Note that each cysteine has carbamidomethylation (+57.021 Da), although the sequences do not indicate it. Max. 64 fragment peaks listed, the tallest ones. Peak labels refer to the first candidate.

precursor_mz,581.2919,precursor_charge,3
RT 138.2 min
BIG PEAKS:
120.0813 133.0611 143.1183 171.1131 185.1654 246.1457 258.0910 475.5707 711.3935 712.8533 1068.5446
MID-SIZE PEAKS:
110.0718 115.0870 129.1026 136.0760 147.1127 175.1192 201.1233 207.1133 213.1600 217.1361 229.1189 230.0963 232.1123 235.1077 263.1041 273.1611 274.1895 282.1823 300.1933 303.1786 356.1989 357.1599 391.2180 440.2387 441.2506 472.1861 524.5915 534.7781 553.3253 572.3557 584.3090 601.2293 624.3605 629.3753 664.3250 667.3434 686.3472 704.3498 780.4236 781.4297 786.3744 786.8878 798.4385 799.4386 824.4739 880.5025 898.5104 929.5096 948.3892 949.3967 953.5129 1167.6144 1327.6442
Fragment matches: Imm-H (110.0718), Imm-F (120.0813), a2 (143.1183), b2 (171.1131), y1 (175.1192), internal LS (201.1233), internal PC-CO (230.0963), internal PC (258.0910), y2 (303.1786), y6++ (356.1989), internal PCV (357.1599), y3 (440.2387), internal PCVD (472.1861), y12+++ (475.5707), y13+++ (524.5915), y9++ (534.7781), y4 (553.3253), y10++ (584.3090), internal PCVDE (601.2293), y5 (624.3605), y11++ (664.3250), y6 (711.3935), y12++ (712.8533), y7 (824.4739), y8 (953.5129), y9 (1068.5446), y10 (1167.6144), y11 (1327.6442)
Putative peptide: AVFPCVDELSALHQR
Confidence in the match: high
Modifications: only the fixed ones; Molecular formula: C76H120N22O23S; Calculated mass: 1740.8617 Da; Species: Gallus gallus

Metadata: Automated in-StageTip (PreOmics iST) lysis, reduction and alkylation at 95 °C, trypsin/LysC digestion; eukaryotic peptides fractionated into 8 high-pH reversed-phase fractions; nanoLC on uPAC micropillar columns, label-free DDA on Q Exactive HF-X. Sample conditions: organism: Gallus gallus; fraction: high-pH fraction 7. Proteins were digested with trypsin. Fragmentation method: HCD.